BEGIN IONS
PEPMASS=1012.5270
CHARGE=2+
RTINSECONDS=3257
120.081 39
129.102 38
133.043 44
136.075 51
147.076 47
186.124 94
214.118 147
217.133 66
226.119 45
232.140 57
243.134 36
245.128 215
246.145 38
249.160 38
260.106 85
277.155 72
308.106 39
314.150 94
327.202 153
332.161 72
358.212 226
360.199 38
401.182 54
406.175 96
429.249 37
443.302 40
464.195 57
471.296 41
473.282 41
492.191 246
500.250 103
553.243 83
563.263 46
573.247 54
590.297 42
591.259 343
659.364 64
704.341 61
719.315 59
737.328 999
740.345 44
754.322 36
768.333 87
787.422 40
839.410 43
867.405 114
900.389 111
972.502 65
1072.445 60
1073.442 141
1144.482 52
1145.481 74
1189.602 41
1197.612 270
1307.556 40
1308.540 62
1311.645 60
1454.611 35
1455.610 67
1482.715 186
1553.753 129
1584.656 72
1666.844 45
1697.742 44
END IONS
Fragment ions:
1197.612,y10
358.212,b3
245.128,b2
1482.715,y13
1553.753,y14
217.133,a2
972.502,y8
659.364,y5
1311.645,y11
232.140,y2
1666.844,y15
471.296,b4
473.282,y4
443.302,a4
787.422,y6
120.081,imm F
360.199,y3
Proposed sequence: PFLLAGNNPQGQQWLQGR
Conf.: 0.50
Not ruled out: PFLIAGNNPQGQQWLQGR [0.50]
These differ only by I and L, which have the same mass.
Measured neutral mass: 2023.039 Da

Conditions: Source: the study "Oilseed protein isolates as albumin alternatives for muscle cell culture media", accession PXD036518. The sample: organism: Brassica napus; material: rapeseed protein isolate; extract: alkaline extraction, acid precipitation, soluble at pH 7.2, ultrafiltration 3 kDa. Digested with trypsin. The mass spectrometer used was Orbitrap Exploris 480, with HCD as the fragmentation method.